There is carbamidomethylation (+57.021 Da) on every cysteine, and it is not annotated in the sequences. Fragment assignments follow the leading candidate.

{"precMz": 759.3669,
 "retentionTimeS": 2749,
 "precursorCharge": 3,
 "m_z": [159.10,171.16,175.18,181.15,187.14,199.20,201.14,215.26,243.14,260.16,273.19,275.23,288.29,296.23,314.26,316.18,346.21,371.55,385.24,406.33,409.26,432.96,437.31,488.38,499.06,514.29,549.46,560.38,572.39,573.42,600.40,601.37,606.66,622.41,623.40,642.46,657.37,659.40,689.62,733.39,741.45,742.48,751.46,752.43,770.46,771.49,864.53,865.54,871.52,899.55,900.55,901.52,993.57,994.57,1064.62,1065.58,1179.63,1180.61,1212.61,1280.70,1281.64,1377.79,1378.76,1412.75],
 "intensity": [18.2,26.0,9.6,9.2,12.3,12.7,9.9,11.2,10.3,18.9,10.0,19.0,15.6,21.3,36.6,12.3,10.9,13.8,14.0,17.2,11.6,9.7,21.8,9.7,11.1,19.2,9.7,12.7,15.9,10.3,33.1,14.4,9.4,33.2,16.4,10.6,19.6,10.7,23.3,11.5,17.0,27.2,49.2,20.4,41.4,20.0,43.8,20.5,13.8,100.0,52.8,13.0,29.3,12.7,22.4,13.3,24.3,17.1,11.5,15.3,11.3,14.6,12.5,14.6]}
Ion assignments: 275.23 y2 +KK, 406.33 y3 +M, 622.41 y5 +SE, 751.46 y6 +E, 864.53 y7 +I, 432.96 y7++, 993.57 y8 +E, 1064.62 y9 +A, 1179.63 y10 +D, 1280.70 y11 +T, 1377.79 y12 +P, 689.62 y12++, 171.16 b2 +GL, 437.31 b4 +EH, 600.40 b5 +Y, 657.37 b6 +G, 770.46 b7 +L, 899.55 b8 +E, 499.06 b9++ +P, 549.46 b10++ +T, 1212.61 b11 +D, 642.46 b12++ +A, 1412.75 b13 +E, 733.39 y6-H2O, 409.26 a4, 572.39 a5, 742.48 a7, 871.52 b16++ or a8, 601.37 b5 isotope, 623.40 y5 isotope, 771.49 b7 isotope, 865.54 y7 isotope, 900.55 b8 isotope, 994.57 y8 isotope, 1180.61 y10 isotope, 1281.64 y11 isotope, 1378.76 y12 isotope
Proposed peptide: GLEHYGLEPTDAEIESEMKK, probability 0.99
Chemical formula: C98H154N24O36S; Calculated monoisotopic mass: 2275.0678 Da; Error: +4.8 ppm; Share of listed intensity explained: 69%; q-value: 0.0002

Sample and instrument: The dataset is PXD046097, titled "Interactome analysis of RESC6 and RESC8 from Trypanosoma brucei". Sample: Trypanosoma brucei. Experimental condition: strain: procyclic form 29-13; material: mitochondrial extract; extract: streptavidin pulldown of biotinylated proteins; genotype: RESC8-TurboID, RESC14 RNAi. For digestion, trypsin was used. Measured on Orbitrap Fusion Lumos (HCD). Fragment tolerance: 0.5 m/z.